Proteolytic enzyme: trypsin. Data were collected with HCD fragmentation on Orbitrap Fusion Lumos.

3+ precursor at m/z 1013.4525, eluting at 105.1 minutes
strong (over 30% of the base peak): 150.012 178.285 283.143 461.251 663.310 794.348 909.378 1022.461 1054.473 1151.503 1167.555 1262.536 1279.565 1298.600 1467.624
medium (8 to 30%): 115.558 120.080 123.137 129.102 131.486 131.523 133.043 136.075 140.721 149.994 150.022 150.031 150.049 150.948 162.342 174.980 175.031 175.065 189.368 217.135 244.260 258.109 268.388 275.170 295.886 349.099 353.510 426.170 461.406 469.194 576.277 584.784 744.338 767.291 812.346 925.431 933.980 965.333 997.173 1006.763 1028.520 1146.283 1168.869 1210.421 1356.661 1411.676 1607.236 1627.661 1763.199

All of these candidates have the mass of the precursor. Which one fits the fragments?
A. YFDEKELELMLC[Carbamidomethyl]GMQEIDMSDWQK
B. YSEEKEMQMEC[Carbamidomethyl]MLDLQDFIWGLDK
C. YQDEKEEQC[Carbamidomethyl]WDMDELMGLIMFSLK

Candidate A.

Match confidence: high
Annotated peaks: 275.170 [y(2)] | 461.251 [y(3)] | 576.277 [y(4)] | 663.310 [y(5)] | 794.348 [y(6)] | 909.378 [y(7)] | 1022.461 [y(8)] | 1151.503 [y(9)] | 1279.565 [y(10)] | 1467.624 [y(12)] | 1627.661 [y(13)] | 426.170 [b(3)] | 812.346 [b(6)] | 925.431 [b(7)] | 1054.473 [b(8)] | 1167.555 [b(9)] | 1298.600 [b(10)] | 1411.676 [b(11)] | 129.102 [y(1)-H2O] | 1262.536 [y(10)-NH3] | 283.143 [a(2)] | 258.109 [internal-QE] | 349.099 [internal-C[Carbamidomethyl]GM] | 120.080 [Imm-F] | 133.043 [Imm-C(cam)] | 136.075 [Imm-Y]